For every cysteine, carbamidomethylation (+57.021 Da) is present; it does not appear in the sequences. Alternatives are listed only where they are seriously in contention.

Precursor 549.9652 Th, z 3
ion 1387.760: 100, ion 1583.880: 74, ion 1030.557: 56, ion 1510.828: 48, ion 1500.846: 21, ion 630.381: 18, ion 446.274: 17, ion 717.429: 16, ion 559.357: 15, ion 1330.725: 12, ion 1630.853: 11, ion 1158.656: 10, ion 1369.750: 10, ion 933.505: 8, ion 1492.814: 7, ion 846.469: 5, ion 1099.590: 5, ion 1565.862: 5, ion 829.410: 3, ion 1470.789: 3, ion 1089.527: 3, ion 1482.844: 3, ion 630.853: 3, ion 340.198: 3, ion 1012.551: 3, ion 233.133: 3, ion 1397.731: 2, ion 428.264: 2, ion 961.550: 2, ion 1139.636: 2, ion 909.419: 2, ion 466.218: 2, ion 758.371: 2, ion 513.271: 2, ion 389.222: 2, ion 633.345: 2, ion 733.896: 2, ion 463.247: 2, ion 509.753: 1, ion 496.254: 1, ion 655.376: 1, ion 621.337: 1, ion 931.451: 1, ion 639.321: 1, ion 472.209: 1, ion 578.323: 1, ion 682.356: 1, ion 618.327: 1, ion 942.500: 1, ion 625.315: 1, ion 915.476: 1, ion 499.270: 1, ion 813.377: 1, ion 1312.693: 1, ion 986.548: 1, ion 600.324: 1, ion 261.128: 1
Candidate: M[+15.9949]LGATKPSESALGTIR 99%
Elemental formula: C69H122N20O24S; Error: +4.6 ppm; Cleavages seen: 11 of 15; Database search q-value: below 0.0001; From protein: Nucleoside diphosphate kinase (AM587_10009963, W2IY18); Residues: 89-104; Measured neutral mass: 1646.874 Da; Order not fixed by the main ion series: A4-T5, G13-R16
Marked peaks:
233.133 → a2
261.128 → b2
428.264 → y4-H2O
446.274 → y4
472.209 → int PSESA
509.753 → b10²⁺
559.357 → y5
600.324 → b6-H2O
618.327 → b6
717.429 → y7
846.469 → y8
931.451 → b9
933.505 → y9
1012.551 → y10-H2O
1030.557 → y10
1089.527 → b11
1158.656 → y11
1330.725 → y13
1369.750 → y14-H2O
1387.760 → y14
1482.844 → y15-H2O
1500.846 → y15

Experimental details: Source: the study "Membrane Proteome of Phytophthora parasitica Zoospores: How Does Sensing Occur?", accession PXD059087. The biological source of the sample is Phytophthora nicotianae. Experimental condition: material: zoospore flagella membrane fraction; time: zoospore stage; medium: V8 liquid medium, then 2% water agar for 7 days, zoospores released in water; extract: membrane-enriched (Mem-PER), SDS-PAGE gel band in-gel tryptic digest. Peptides were produced with trypsin as the protease. These spectra were measured on timsTOF Pro.